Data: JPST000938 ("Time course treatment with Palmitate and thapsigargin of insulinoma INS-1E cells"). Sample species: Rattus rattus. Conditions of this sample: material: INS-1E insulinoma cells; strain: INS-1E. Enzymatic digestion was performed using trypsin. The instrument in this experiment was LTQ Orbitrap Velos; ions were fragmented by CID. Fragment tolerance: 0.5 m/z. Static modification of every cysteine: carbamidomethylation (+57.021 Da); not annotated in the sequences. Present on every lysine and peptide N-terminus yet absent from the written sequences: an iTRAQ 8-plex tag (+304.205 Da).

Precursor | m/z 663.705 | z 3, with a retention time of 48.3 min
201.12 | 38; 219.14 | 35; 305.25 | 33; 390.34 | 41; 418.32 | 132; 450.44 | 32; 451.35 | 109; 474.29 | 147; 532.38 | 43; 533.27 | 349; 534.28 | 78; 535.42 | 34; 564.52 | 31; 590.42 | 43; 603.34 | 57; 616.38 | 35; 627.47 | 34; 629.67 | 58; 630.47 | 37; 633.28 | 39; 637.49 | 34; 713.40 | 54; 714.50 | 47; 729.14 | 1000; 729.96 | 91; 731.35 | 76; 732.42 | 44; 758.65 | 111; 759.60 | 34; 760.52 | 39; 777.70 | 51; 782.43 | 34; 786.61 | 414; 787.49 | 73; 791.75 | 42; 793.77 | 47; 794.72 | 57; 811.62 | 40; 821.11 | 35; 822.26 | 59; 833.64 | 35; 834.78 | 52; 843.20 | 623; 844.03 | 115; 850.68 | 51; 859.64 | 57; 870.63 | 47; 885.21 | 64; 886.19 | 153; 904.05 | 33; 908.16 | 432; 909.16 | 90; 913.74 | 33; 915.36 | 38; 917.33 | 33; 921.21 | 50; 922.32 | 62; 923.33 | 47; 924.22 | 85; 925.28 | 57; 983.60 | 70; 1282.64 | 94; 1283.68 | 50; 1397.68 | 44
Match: IDGGITGALRQEAIDR (0.99)
Chemical formula: C77[13C]7H145N26[15N]O28; Calculated mass: 1988.0958 Da; Intensity explained: 49%; Backbone bonds with an ion: 9 of 15; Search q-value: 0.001
Fragment annotation:
474.29 y4
603.34 y5
731.35 y6
729.14 y14^2+
786.61 y15^2+
418.32 b1
533.27 b2
590.42 b3
760.52 b5
758.65 b12^2+
850.68 b14^2+
908.16 b15^2+
713.40 y6-18
390.34 a1
534.28 b2 M+1
732.42 y6 M+1